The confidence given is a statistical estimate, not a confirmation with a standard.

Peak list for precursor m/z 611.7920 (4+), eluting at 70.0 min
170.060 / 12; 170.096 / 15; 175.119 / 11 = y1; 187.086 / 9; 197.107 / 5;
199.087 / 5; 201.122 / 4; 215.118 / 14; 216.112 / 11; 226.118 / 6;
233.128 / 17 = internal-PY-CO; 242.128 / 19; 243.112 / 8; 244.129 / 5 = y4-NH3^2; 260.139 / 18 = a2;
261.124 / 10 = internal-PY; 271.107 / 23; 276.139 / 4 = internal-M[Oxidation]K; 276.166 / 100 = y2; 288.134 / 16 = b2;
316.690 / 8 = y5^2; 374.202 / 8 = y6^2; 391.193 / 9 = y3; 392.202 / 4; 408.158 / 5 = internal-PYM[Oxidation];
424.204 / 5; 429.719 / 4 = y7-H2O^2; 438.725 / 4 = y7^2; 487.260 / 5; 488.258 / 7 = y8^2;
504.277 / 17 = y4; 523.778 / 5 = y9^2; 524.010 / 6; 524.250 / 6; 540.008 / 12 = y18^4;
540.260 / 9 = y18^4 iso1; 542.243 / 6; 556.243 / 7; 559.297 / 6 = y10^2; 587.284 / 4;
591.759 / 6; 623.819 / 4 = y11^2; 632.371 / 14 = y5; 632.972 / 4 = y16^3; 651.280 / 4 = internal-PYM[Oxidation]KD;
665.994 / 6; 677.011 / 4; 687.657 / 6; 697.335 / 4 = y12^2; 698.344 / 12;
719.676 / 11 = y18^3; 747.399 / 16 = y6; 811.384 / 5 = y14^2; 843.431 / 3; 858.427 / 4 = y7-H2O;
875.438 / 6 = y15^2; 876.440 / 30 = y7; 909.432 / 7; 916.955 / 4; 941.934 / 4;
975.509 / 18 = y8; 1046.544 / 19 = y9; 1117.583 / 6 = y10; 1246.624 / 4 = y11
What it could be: {"WTPYM[Oxidation]KDIM[Oxidation]EAAVEDKLDTR": "99%"}
Modifications: oxidation on M5 and oxidation on M9; Elemental formula: C106H166N26O36S2; Calculated mass: 2443.1399 Da; Explained intensity: 65%; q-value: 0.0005; Order not shown by the fragments: W1-T2, P3-Y4, D7-I8

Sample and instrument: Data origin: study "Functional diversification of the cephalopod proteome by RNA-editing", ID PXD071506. Species listed for the study: Homo sapiens and Doryteuthis pealeii. Proteins were subjected to digestion with trypsin. Fragmentation: HCD; instrument: Orbitrap Exploris 480.